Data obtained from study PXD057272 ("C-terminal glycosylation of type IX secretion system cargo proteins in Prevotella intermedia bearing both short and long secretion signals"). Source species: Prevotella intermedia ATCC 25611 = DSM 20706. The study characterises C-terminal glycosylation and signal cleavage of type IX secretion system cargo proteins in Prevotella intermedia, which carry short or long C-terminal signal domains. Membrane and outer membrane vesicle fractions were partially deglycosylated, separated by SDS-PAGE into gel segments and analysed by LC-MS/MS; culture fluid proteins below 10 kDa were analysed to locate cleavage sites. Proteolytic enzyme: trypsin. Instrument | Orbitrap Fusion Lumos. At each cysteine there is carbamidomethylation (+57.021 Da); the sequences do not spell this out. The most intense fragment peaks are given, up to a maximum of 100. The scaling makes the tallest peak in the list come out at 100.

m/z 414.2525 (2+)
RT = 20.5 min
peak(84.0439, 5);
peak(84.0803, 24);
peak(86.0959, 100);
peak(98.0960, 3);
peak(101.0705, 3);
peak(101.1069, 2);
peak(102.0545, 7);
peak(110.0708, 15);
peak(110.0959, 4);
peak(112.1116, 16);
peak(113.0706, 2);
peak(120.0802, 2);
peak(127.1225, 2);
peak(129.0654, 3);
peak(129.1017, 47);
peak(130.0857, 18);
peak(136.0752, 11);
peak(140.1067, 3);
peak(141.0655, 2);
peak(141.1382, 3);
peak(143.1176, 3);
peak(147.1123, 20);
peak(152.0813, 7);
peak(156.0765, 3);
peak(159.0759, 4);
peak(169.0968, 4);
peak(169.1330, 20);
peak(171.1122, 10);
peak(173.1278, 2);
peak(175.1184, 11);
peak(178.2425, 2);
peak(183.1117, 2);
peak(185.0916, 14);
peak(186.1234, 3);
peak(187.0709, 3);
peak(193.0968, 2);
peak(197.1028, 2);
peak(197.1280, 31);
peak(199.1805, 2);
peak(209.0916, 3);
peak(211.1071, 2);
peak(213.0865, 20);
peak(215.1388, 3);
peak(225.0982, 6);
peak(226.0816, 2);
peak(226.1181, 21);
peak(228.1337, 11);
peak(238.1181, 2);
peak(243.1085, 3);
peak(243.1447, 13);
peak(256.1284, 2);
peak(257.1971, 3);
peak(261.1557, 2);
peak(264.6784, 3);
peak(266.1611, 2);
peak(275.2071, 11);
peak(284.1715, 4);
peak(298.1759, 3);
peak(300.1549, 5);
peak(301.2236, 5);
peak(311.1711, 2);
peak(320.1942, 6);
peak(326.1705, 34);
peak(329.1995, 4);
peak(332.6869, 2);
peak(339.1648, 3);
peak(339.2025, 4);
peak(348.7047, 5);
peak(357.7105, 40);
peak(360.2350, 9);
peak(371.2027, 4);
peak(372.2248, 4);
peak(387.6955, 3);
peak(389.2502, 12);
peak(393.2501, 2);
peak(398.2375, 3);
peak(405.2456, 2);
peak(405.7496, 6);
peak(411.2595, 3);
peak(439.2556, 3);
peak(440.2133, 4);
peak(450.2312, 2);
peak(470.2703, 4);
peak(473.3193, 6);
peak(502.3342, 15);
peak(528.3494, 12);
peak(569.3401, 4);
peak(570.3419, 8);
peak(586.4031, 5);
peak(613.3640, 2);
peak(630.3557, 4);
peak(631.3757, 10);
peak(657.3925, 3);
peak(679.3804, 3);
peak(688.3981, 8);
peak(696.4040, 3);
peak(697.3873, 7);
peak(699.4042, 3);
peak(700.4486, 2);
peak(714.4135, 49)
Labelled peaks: no ion series assigned
Sequences that fit: no peptide assigned
Measured neutral mass: 826.490 Da